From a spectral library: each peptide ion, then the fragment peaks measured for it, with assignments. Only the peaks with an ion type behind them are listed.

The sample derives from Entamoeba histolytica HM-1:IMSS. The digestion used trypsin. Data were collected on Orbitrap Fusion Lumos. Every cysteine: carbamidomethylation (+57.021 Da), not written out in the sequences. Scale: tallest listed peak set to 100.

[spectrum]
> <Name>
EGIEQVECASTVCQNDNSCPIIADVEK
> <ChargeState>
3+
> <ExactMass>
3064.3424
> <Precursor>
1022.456
#mass/charge,rel_int (%),label
884.509,100,y(8)
561.288,89,y(5)
674.372,55,y(6)
429.198,41,b(4)
411.188,34,b(4)-H2O
490.252,32,y(4)
1131.567,29,y(10)
1044.538,27,y(9)
656.323,24,b(6)
1016.438,22,b(9)
1474.688,22,y(13)
300.156,21,b(3)
276.155,21,y(2)
638.315,20,b(6)-H2O
1360.641,19,y(12)
510.292,17,int PIIAD
258.146,17,y(2)-H2O
375.224,16,y(3)
785.366,15,b(7)
539.246,15,b(5)-H2O
1245.615,14,y(11)
401.204,14,a(4)
1285.575,12,b(12)-H2O
945.397,11,b(8)
1103.467,10,b(10)
1762.778,10,y(15)
Probability: 99%

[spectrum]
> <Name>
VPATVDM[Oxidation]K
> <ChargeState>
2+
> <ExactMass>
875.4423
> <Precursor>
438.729
#mass/charge,rel_int (%),label
129.102,100,y(1)-H2O
389.194,99,y(7)(2+)
147.113,88,y(1)
680.329,52,y(6)
130.086,50,y(1)-NH3
294.148,48,y(2)
609.289,42,y(5)
380.189,35,y(7)-H2O(2+)
357.196,34,y(7)-CH4SO(2+)
616.331,29,y(6)-CH4SO
484.241,27,int PATVD
713.382,19,y(7)-CH4SO
230.151,19,y(2)-CH4SO
409.175,18,y(3)
777.380,18,y(7)
197.128,16,b(2)
169.134,16,a(2)
508.242,13,y(4)
583.314,13,b(6)
101.107,11,Imm-K
Probability: 99%

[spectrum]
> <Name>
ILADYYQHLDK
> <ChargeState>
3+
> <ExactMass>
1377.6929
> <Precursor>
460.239
#mass/charge,rel_int (%),label
199.181,100,a(2)
803.404,72,y(6)
157.133,61,int LA-CO
147.113,60,y(1)
512.283,45,y(4)
185.128,38,int LA
966.467,36,y(7)
251.103,36,int DY-CO
1081.494,33,y(8)
640.342,32,y(5)
262.139,25,y(2)
299.139,24,int YY-CO
227.175,24,b(2)
623.315,22,y(5)-NH3
541.251,21,y(8)(2+)
1152.530,21,y(9)
483.737,21,y(7)(2+)
187.071,19,int AD
251.150,18,int HL
375.223,18,y(3)
576.770,17,y(9)(2+)
159.076,17,int AD-CO
622.333,16,y(5)-H2O
350.134,16,int ADY
429.187,15,int YQH
366.177,12,int HLD
279.097,9,int DY
542.271,8,int YQHL
494.275,8,y(4)-H2O
223.155,7,int HL-CO
402.205,7,y(6)(2+)
266.125,6,int QH
292.129,6,int YQ
327.134,5,int YY
Probability: 99%